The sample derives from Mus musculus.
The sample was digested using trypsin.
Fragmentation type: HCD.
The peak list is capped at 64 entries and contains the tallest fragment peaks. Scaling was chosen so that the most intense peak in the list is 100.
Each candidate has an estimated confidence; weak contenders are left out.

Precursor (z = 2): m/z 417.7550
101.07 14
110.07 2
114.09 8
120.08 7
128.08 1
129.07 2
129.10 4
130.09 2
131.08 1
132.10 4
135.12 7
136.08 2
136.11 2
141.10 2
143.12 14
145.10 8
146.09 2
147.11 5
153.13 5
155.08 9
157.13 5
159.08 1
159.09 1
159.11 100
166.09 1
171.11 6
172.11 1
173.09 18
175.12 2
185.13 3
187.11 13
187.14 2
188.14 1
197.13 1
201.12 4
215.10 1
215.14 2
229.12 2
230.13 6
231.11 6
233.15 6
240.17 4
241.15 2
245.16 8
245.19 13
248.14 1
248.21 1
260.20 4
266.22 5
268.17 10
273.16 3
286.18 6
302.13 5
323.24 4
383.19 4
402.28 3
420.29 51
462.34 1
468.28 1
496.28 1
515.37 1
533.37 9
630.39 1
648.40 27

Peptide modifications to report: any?
Yes. Modification entry: a heavy SILAC label on K8.

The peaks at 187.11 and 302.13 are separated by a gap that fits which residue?
The two peaks differ by 115.02; this matches aspartate (D), residue mass 115.03.

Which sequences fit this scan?
1. SVDLPGLK(+6), 0.99

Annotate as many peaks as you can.
153.13 y1, 266.22 y2, 323.24 y3, 420.29 y4, 533.37 y5, 648.40 y6, 187.11 b2, 302.13 b3, 135.12 y1-H2O, 136.11 y1-NH3, 248.21 y2-H2O, 402.28 y4-H2O, 630.39 y6-H2O, 159.11 a2, 143.12 internal GL-CO, 155.08 internal PG, 171.11 internal GL, 201.12 internal DL-CO, 215.10 internal VD, 229.12 internal DL, 268.17 internal LPG, 383.19 internal DLPG

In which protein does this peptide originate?
Tenascin (Tnc, Q80YX1), residues 1219 to 1226.